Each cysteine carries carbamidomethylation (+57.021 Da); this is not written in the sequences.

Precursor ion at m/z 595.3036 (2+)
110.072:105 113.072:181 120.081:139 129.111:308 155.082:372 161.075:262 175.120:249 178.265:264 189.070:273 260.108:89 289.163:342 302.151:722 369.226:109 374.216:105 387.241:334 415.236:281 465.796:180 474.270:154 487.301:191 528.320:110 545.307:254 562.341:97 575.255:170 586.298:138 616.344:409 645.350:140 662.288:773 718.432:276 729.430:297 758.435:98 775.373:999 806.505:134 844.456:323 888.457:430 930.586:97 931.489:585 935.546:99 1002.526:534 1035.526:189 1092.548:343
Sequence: PGFILSNGDNR (0.99)
Mods: none; Precursor error: +3.3 ppm; Backbone bonds with an ion: 8 of 10; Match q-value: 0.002; From protein: Hypothetical conserved protein (RHE_PA00136, Q2K2M2); Position in protein: 93-103; Measured neutral mass: 1188.593 Da; Order not shown by the fragments: N7-D9
Annotated peaks:
120.08 → imm F
155.08 → b2
175.12 → y1
289.16 → y2
302.15 → b3
387.24 → a4
415.24 → b4
528.32 → b5
575.26 → y5
586.30 → p-H2O^2+
662.29 → y6
775.37 → y7
888.46 → y8
1035.53 → y9
1092.55 → y10

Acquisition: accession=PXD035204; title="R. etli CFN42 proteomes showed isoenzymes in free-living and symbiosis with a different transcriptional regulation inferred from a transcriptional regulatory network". Organism of origin: Rhizobium etli CFN 42. The sample: strain: CFN42; material: bacteroids from root nodules; setting: symbiosis with Phaseolus vulgaris; time: 18 days post-inoculation. The digest was prepared with trypsin. How were the spectra acquired? On LTQ, using HCD.